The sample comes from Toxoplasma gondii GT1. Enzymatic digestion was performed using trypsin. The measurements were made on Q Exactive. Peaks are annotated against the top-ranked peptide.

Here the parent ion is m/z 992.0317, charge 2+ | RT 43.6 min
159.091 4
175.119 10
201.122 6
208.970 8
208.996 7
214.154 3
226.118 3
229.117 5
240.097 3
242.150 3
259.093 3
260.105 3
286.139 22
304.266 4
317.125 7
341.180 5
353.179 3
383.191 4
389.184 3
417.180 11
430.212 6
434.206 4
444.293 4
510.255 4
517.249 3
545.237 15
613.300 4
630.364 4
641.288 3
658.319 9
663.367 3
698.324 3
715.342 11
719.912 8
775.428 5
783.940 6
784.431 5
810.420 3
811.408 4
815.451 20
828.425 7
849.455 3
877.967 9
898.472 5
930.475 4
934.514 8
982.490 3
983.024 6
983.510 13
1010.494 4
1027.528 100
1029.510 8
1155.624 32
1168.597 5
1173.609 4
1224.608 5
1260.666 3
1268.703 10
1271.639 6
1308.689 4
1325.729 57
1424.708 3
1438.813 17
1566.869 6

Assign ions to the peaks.
- 175.119: y1 +R
- 444.293: y4 +GIV
- 630.364: y5 +W
- 815.451: y7 +NA
- 930.475: y8 +D
- 1027.528: y9 +P
- 1155.624: y10 +K
- 1268.703: y11 +L
- 1325.729: y12 +G
- 663.367: y12++
- 1438.813: y13 +I
- 719.912: y13++
- 1566.869: y14 +Q
- 783.940: y14++
- 849.455: y15++ +M
- 877.967: y16++ +G
- 934.514: y17++ +L
- 229.117: b2 +DL
- 286.139: b3 +G
- 417.180: b4 +M
- 545.237: b5 +Q
- 658.319: b6 +I
- 715.342: b7 +G
- 828.425: b8 +L
- 1168.597: b11 +KPD
- 1010.494: y9-NH3
- 1308.689: y12-NH3
- 775.428: y14-NH3++
- 641.288: b6-NH3
- 810.420: b8-H2O
- 201.122: a2
- 389.184: a4
- 983.024: precursor-H2O++
- 983.510: precursor-NH3++
- 214.154: internal QI-CO
- 242.150: internal QI
- 260.105: internal MQ
- 317.125: internal GMQ
- 341.180: internal KPD
- 430.212: internal LGMQ
- 159.091: immonium W

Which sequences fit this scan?
DLGMQIGLKPDNAWGIVR
Posterior probability: 99%

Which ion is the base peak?
The peak at m/z 1027.528 is assigned to y9, which represents the last 9 residues (PDNAWGIVR), charge 1+.

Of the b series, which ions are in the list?
b2, b3, b4, b5, b6, b7, b8 and b11.